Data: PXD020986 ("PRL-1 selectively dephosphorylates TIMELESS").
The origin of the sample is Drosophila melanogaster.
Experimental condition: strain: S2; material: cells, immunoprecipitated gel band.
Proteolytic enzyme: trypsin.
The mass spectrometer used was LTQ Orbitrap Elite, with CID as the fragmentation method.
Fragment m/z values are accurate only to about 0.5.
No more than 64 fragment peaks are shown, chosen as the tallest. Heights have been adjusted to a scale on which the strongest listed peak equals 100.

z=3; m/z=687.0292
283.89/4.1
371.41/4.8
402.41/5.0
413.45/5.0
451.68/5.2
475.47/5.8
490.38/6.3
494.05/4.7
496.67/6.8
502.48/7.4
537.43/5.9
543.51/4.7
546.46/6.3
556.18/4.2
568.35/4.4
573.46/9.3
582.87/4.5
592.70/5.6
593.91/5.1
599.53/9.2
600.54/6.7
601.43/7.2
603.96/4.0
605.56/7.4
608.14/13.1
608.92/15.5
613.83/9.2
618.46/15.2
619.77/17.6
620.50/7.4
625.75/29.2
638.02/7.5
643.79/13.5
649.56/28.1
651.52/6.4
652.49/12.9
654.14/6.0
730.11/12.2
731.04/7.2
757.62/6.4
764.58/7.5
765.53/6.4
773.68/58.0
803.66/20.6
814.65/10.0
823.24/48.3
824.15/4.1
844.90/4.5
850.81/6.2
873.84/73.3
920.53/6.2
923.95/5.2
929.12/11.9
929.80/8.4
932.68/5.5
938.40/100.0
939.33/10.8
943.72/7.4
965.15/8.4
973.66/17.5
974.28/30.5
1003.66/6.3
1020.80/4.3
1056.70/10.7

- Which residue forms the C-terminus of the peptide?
  R = arginine.

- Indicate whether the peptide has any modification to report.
  Yes, namely carbamidomethylation on K13.

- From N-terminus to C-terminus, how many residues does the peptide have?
  Residue count: 18.

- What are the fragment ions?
  938.40 [y16^2]; 873.84 [y15^2]; 773.68 [y13^2]; 823.24 [y14^2]; 649.56 [y17^3]; 803.66 [y6]; 973.66 [y17^2]; 618.46 [y5]; 730.11 [y12^2]; 929.12 [y16-H2O^2]; 1056.70 [b10]; 573.46 [a6]; 757.62 [b7]; 490.38 [y4]; 1003.66 [y8]

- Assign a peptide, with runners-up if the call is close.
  {"LAETVSRPSDTVK(cam)QEVSR": "85%"}

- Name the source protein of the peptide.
  Period circadian protein (per, P07663), residues 534 to 551.

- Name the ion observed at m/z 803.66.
  m/z 803.66 corresponds to y6, i.e. the last 6 residues (KQEVSR), charge 1+.

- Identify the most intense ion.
  Ion: y16^2. m/z: 938.40. Corresponds to the last 16 residues (ETVSRPSDTVKQEVSR), charge 2+.

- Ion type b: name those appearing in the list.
  b7 and b10.